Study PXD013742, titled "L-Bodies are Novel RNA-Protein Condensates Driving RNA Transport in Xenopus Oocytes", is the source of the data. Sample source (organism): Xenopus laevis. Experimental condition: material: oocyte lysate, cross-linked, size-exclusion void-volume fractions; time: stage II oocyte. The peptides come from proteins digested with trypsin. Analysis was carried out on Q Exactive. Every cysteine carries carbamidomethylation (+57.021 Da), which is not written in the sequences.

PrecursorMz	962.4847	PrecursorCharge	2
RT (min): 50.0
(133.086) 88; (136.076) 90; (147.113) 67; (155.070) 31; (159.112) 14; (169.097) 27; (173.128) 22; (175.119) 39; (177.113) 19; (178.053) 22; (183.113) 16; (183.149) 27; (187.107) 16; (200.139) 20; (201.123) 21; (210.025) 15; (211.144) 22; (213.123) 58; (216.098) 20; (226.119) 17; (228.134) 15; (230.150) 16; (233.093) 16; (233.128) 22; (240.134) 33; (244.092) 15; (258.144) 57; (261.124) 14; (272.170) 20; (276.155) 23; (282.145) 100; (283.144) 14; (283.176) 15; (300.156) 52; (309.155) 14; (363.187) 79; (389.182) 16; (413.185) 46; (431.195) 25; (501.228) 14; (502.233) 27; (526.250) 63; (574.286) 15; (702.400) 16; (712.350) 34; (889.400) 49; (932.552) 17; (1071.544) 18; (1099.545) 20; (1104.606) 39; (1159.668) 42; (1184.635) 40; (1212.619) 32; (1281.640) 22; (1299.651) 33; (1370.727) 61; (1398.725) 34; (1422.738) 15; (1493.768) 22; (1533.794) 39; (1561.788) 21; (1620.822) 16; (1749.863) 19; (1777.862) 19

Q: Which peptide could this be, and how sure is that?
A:
  (+42.01)-AVSMACARPLISVYSEK: 0.99

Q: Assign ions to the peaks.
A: {"Y immonium": 136.08, "y1": 147.11, "internal VS-CO": 159.11, "internal VS-H2O": 169.10, "internal IS-CO": 173.13, "internal IS-H2O": 183.11, "internal PL-CO": 183.15, "internal VS": 187.11, "internal IS": 201.12, "internal PL": 211.14, "b2": 213.12, "y2-H2O": 258.14, "y2": 276.16, "b3-H2O": 282.15, "b3": 300.16, "y3": 363.19, "internal VSMA": 389.18, "b4-H2O": 413.19, "b4": 431.20, "b5": 502.23, "y4": 526.25, "y6": 712.35, "b8": 889.40, "a10": 1071.54, "b10": 1099.55, "a11": 1184.64, "b11": 1212.62, "b12-H2O": 1281.64, "b12": 1299.65, "a13": 1370.73, "b13": 1398.73, "y12": 1422.74, "y13": 1493.77, "a14": 1533.79, "b14": 1561.79, "a16": 1749.86, "b16": 1777.86}